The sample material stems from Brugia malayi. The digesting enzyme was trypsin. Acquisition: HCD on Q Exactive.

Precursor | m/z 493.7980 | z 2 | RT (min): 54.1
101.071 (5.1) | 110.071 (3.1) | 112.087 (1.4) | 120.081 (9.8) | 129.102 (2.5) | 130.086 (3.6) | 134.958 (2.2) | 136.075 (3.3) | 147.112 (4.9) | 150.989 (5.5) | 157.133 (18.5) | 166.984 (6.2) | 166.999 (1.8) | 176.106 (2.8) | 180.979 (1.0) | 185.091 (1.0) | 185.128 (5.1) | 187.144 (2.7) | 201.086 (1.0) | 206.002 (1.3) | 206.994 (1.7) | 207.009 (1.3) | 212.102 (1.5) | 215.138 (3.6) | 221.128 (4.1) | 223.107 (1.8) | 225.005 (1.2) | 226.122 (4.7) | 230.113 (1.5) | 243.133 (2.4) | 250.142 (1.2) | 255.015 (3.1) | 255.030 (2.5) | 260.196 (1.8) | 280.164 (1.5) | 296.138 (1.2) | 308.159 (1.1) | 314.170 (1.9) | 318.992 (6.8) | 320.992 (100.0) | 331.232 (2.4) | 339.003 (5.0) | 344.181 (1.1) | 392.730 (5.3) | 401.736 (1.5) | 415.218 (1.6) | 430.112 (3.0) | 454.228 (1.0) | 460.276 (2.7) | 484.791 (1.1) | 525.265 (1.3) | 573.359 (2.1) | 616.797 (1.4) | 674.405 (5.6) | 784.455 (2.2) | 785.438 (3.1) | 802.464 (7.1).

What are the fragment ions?
101.07: imm(Q), 129.10: y1-H2O, 130.09: y1-NH3, 147.11: y1, 157.13: a2, 185.13: b2, 260.20: y2, 314.17: LEA internal, 331.23: y3, 344.18: TLE internal, 392.73: y7-H2O^2, 401.74: y7^2, 415.22: TLEA internal, 460.28: y4, 484.79: precursor-H2O^2, 573.36: y5, 674.41: y6, 784.46: y7-H2O, 785.44: y7-NH3, 802.46: y7

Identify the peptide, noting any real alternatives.
- ALQTLEAIK (0.99)